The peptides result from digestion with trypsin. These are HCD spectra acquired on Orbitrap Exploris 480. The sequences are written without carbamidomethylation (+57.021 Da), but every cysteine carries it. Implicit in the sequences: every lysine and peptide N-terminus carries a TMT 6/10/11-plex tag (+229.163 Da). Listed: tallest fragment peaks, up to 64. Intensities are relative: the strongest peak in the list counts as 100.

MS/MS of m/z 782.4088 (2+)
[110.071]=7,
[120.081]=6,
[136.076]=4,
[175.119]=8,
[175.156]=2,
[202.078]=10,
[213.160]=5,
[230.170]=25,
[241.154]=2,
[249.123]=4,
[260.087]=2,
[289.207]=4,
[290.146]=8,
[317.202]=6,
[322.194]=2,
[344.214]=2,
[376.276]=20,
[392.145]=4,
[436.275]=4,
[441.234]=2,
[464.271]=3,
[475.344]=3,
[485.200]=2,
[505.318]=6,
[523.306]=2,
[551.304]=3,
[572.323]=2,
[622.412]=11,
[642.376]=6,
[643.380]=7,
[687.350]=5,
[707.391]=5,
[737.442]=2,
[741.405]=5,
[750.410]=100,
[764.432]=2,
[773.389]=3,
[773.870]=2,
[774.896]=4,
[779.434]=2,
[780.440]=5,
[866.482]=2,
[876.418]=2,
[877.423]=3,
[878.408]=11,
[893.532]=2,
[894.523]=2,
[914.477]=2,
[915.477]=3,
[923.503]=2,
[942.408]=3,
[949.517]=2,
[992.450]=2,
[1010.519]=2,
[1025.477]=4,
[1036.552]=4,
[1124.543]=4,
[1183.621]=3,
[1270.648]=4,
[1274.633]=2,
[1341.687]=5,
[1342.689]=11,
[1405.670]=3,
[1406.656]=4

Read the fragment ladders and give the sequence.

The precursor at m/z 782.4088 with charge 2+ has a neutral mass of 1562.803 Da.

y series, C-terminal end first, starting from the mass of water plus a proton (19.018):
y1 376.276: +357.258 = K(+229.16)
y2 475.344: +99.068 = V
y3 622.412: +147.068 = F
y4 737.442: +115.030 = D
y5 866.482: +129.040 = E
Difference between MH+ and the last y ion: 697.33 = residues left unassigned

From a start of one proton (1.007), the b ions read from the N-terminal end:
b1 317.202: +316.195 = S with the terminal +229.16
b2 464.271: +147.069 = F
b3 551.304: +87.033 = S
b(n) 942.408: +391.104 = residues left unassigned
From the last b ion to the whole peptide (MH+, less water): 603.39 = residues left unassigned

Across the two ladders, b 551.304 to the complement of y 866.482: 147.03 = M(+15.99)

SFSM[+15.9949]EDFVK is the matched peptide, and its calculated mass is 1562.806 Da.

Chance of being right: 99%
Peak labels:
- immonium F, 120.08
- cleaved tag, 230.17
- a1, 289.21
- b1, 317.20
- y1, 376.28
- a2, 436.28
- b2, 464.27
- y2, 475.34
- a3, 523.31
- b3, 551.30
- y3, 622.41
- y4, 737.44
- p-64(2+), 750.41
- y5, 866.48
- b6-64, 878.41
- b6, 942.41
- y6-64, 949.52
- b7-64, 1025.48
- y7-64, 1036.55
- b8-64, 1124.54
- y8-64, 1183.62